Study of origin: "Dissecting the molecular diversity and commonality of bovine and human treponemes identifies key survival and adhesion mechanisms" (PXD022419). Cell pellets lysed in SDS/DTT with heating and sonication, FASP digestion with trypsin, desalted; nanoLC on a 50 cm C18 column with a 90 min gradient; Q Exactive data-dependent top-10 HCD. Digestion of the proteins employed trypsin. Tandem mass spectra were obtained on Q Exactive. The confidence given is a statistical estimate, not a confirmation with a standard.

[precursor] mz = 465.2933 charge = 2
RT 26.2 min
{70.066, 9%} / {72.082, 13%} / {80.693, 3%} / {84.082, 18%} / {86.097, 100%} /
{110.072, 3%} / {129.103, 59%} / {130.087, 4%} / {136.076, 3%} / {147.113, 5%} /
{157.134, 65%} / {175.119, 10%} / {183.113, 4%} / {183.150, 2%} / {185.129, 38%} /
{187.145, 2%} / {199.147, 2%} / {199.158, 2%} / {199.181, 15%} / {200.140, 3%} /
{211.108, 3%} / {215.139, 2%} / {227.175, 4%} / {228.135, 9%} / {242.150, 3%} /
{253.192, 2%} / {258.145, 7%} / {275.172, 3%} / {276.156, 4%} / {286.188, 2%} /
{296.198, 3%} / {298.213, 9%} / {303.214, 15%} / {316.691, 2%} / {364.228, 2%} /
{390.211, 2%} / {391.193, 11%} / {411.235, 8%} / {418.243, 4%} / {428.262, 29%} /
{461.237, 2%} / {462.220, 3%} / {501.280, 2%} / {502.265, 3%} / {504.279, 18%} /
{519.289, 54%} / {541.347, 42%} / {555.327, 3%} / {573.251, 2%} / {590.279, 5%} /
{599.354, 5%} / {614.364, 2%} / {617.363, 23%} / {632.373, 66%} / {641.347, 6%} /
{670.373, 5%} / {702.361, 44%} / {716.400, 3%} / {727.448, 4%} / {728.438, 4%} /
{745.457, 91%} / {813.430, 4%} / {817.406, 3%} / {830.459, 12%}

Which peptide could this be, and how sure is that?
AILLTDRK (firm, 99%)

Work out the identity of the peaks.
84.082 = K-NH3 immonium, 86.097 = L/I immonium, 129.103 = y1-H2O, 130.087 = y1-NH3, 147.113 = y1, 157.134 = a2, 185.129 = b2, 187.145 = int LT-CO, 199.181 = int IL-CO, 215.139 = int LT, 227.175 = int IL, 286.188 = y2-NH3, 298.213 = b3, 303.214 = y2, 316.691 = y5++, 364.228 = y6-H2O++, 418.243 = y3, 501.280 = y4-H2O, 502.265 = y4-NH3, 519.289 = y4, 614.364 = y5-H2O, 632.373 = y5, 727.448 = y6-H2O, 728.438 = y6-NH3, 745.457 = y6

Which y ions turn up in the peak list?
y1, y2, y3, y4, y5 and y6.

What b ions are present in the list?
b2 and b3.